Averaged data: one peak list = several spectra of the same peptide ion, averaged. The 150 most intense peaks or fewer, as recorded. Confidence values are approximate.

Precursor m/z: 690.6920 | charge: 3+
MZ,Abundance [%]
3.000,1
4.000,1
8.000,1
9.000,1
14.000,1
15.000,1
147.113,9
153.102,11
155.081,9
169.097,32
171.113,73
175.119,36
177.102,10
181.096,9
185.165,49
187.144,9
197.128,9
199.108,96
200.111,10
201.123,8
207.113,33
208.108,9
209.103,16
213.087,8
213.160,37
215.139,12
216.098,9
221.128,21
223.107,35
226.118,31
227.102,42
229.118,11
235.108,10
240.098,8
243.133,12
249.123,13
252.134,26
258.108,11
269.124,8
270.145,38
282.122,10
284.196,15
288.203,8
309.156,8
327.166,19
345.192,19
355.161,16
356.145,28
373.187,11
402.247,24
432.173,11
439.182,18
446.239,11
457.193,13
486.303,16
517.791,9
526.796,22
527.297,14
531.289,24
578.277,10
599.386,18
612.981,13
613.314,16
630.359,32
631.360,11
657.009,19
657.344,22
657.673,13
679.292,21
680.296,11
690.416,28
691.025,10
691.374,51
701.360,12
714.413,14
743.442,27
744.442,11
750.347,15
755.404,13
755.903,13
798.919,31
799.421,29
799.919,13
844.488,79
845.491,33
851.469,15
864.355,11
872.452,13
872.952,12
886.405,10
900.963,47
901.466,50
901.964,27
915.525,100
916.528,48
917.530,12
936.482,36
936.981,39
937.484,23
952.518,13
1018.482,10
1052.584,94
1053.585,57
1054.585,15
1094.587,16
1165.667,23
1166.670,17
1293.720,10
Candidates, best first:
* TPAGFSSEQIHATLVENLR (near certain)
Theoretical neutral mass: 2069.0542 Da
Bond coverage: 17 of 18
Protein: Hydroxypyruvate isomerase (hyi, P30147)
Species: Escherichia coli
Interpreted peaks: 915.525 is y8, 199.108 is b2, 1052.584 is y9, 844.488 is y7, 171.113 is a2, 1053.585 is y9 iso1, 901.466 is y16 2+ iso1, 185.165 is internal LV-CO, 916.528 is y8 iso1, 900.963 is y16 2+, 936.981 is y17 2+ iso1, 270.145 is b3, 213.160 is internal LV, 175.119 is y1, 936.482 is y17 2+, 845.491 is y7 iso1, 207.113 is internal FS-CO, 169.097 is internal PA, 630.359 is y5, 798.919 is y14 2+, 226.118 is internal PAG, 799.421 is y14 2+ iso1, 743.442 is y6, 901.964 is y16 2+ iso2, 252.134 is b3-H2O, 531.289 is y4, 402.247 is y3, 1165.667 is y10, 937.484 is y17 2+ iso2, 526.796 is y9 2+, 657.344 is y18 3+ iso1, 327.166 is b4, 657.009 is y18 3+, 1166.670 is y10 iso1, 209.103 is internal HA, 1054.585 is y9 iso2, 527.297 is y9 2+ iso1, 872.452 is y15 2+, 799.919 is y14 2+ iso2, 657.673 is y18 3+ iso2, 755.404 is y13 2+, 755.903 is y13 2+ iso1, 215.139 is internal TL, 872.952 is y15 2+ iso1, 917.530 is y8 iso2, 432.173 is internal SSEQ, 258.108 is internal EQ, 631.360 is y5 iso1, 744.442 is y6 iso1, 229.118 is internal VE, 373.187 is internal PAGF, 235.108 is internal FS, 1293.720 is y11, 1018.482 is b10, 578.277 is b11 2+, 200.111 is b2 iso1, 187.144 is internal TL-CO, 517.791 is y9-H2O 2+, 181.096 is b2-H2O, 197.128 is internal TL-H2O, 309.156 is b4-H2O, 288.203 is y2, 201.123 is internal VE-CO, 240.098 is internal EQ-H2O

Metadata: The biological material was derived from Escherichia coli. Dissociation method: HCD.